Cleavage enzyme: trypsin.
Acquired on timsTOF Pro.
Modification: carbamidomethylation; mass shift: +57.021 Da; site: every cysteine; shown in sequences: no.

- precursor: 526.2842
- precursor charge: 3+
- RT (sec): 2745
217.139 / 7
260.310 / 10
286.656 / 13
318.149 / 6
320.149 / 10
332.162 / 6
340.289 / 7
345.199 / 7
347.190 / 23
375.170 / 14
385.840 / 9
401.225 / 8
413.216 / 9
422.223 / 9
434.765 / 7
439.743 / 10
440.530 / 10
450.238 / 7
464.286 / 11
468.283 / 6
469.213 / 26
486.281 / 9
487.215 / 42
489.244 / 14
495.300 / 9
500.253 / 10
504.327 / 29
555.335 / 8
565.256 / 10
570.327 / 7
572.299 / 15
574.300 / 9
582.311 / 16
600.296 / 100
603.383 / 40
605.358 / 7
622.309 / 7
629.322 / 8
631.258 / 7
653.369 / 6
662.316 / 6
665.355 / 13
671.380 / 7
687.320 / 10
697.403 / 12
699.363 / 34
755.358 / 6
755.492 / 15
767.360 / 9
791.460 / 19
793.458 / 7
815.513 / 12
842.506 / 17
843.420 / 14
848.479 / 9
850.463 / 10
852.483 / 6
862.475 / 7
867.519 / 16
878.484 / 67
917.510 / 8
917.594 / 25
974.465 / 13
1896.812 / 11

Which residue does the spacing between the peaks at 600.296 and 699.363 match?
The gap amounts to 99.067; the matching residue is valine (V) at residue mass 99.068.

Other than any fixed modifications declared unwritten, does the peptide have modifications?
No, none to report.

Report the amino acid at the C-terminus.
Lysine [K].

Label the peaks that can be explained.
504.327: y4+ | 603.383: y5+ | 791.460: y7+ | 878.484: y8+ | 439.743: y8++ | 487.215: b5+ | 600.296: b6+ | 699.363: b7+ | 843.420: b9+ | 974.465: b10+ | 469.213: b5-H2O+ | 413.216: b9-H2O++ | 375.170: internal VSGM

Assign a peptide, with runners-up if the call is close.
DGKGEIVSGMVLMLK
Estimated confidence: 99%

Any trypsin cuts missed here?
1, C-terminal to K3.